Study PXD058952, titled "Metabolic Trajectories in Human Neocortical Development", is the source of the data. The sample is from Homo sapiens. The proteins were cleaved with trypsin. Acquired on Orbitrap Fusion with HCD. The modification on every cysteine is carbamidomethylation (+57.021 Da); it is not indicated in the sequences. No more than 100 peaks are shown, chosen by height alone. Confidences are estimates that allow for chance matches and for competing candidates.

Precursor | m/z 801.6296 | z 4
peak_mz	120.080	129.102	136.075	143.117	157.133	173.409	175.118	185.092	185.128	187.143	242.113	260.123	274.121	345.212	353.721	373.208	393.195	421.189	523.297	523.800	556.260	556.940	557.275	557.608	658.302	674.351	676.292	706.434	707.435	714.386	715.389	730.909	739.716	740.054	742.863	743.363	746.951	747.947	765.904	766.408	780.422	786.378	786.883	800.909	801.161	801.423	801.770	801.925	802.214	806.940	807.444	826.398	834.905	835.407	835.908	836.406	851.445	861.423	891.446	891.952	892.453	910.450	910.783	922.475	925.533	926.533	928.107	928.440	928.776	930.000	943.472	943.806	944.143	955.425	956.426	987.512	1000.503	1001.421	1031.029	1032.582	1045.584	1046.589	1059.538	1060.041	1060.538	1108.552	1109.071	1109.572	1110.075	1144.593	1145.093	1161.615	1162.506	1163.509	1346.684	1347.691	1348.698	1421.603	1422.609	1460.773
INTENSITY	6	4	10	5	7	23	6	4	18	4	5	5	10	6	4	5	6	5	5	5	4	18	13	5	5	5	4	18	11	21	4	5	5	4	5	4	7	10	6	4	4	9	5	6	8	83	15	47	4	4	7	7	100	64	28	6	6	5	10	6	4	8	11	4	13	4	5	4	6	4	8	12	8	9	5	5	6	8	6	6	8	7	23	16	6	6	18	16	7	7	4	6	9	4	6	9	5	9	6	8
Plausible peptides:
- AAMFPETLDEGMQIPSTQFDAAHPTNVQR with an M+1 precursor [0.85]
Modifications: none; Theoretical neutral mass: 3201.4859 Da; From protein: Catenin beta-1 (CTNNB1, P35222)
What each peak is: F immonium (120.080); y1 (175.118); b3 (274.121); a4 (393.195); b4 (421.189); int(PETLD) (556.260); y15+++ (556.940); y15+++ isotope (557.275); y15+++ 2nd isotope (557.608); int(PSTQFD) (676.292); y6 (714.386); y6 isotope (715.389); y13++ (742.863); y13++ isotope (743.363); y14++ (786.378); y14++ isotope (786.883); y15-NH3++ (826.398); y15++ (834.905); y15++ isotope (835.407); y15++ 2nd isotope (835.908); y15++ 3rd isotope (836.406); y7 (851.445); b8 (861.423); y16++ (891.446); y16++ isotope (891.952); y16++ 2nd isotope (892.453); y8 (922.475); y25+++ (928.107); y25+++ isotope (928.440); y25+++ 2nd isotope (928.776); y10 (1108.552); b11 (1162.506); b11 isotope (1163.509); b13 (1421.603); b13 isotope (1422.609)